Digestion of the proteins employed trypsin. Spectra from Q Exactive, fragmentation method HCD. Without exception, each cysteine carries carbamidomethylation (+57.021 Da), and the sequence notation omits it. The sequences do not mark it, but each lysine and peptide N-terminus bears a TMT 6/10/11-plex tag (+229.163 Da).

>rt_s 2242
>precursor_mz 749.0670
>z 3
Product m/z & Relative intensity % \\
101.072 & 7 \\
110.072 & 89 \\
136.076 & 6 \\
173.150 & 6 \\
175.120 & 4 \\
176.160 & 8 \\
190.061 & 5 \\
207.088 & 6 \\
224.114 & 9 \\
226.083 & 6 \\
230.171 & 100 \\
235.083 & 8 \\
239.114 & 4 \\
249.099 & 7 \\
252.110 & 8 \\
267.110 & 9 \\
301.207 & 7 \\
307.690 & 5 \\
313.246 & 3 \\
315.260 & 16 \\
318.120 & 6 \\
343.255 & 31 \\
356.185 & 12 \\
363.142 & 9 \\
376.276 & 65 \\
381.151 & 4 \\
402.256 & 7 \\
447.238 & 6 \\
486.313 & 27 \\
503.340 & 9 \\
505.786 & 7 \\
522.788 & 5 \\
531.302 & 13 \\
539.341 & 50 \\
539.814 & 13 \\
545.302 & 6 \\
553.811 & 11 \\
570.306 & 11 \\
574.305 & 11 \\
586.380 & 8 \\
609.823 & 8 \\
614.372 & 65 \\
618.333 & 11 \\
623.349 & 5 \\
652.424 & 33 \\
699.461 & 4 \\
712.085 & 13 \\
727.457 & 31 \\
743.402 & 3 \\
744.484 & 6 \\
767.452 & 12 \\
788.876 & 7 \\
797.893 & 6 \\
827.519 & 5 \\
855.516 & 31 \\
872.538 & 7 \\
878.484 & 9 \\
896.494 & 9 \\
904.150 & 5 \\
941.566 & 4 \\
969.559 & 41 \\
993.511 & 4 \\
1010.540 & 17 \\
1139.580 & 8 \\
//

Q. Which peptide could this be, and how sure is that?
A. IE(+14.02)QLQNHENEDIYK
Posterior probability: 0.90

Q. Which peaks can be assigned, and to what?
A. imm Q at 101.072; imm H at 110.072; imm Y at 136.076; int NH-CO at 224.114; tag ion at 230.171; int HE-CO at 239.114; int HE-H2O at 249.099; int NH at 252.110; int HE at 267.110; a1 at 315.260; b1 at 343.255; int NHE-H2O at 363.142; y1 at 376.276; int NHE at 381.151; b2 at 486.313; y2 at 539.341; b7-NH3 2+ at 545.302; b7 2+ at 553.811; a3 at 586.380; b8-NH3 2+ at 609.823; b3 at 614.372; b8 2+ at 618.333; y3 at 652.424; a4 at 699.461; b4 at 727.457; y4 at 767.452; b11-NH3 2+ at 788.876; a5 at 827.519; b5 at 855.516; y5-H2O at 878.484; y5 at 896.494; a6 at 941.566; b6 at 969.559; y6-NH3 at 993.511; y6 at 1010.540; y7 at 1139.580

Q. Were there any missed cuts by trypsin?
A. No, none.